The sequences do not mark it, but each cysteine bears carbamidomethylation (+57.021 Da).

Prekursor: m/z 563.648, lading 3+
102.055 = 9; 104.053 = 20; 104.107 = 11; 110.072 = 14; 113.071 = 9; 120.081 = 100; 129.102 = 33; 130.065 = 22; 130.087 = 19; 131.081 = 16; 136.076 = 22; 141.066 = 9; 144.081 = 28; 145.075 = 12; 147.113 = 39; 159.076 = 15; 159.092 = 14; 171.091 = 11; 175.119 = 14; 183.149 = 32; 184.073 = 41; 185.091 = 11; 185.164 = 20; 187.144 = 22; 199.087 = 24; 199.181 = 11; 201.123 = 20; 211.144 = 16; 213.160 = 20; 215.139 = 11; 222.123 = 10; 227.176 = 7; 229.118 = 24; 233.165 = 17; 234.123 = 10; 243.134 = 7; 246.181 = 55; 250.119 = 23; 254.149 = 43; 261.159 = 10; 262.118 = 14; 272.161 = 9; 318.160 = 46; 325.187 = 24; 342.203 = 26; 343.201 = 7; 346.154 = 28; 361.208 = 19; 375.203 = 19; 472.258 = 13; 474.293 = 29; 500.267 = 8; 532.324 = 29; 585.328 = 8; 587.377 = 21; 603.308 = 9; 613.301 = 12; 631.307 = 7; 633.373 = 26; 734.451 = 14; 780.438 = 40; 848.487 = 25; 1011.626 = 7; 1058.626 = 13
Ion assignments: 147.11 is y(1) +K, 246.18 is y(2) +V, 361.21 is y(3) +D, 474.29 is y(4) +I, 587.38 is y(5) +L, 734.45 is y(6) +F, 848.49 is y(7) +N, 1058.63 is y(9) +PL, 159.08 is b(2) +GT, 272.16 is b(3) +L, 500.27 is b(5) +VE, 631.31 is b(6) +M, 129.10 is y(1)-H2O, 130.09 is y(1)-NH3, 343.20 is y(3)-H2O, 141.07 is b(2)-H2O, 254.15 is b(3)-H2O, 613.30 is b(6)-H2O, 131.08 is a(2), 325.19 is internal-PLN, 342.20 is internal-LVE, 375.20 is internal-LNF, 472.26 is internal-PLNF, 102.06 is E immonium, 104.05 is M immonium, 120.08 is F immonium
Sequence: GTLVEMPLNFLIDVK [0.99]
Formula: C78H129N17O22S
Theoretical neutral mass: 1687.9219 Da
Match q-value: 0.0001
Stretches of unproven order: G1-T2, V4-E5, P7-L8

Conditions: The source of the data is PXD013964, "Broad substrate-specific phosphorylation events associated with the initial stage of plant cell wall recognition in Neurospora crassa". The sample was sourced from Neurospora crassa. The sample: strain: FGSC 2489; genotype: wild type; medium: Vogel's salts, pre-grown on 2% sucrose; treatment: glucomannodextrins; dose: 2 mM; time: 2 minute. enzyme=trypsin. The peptides were measured on Q Exactive.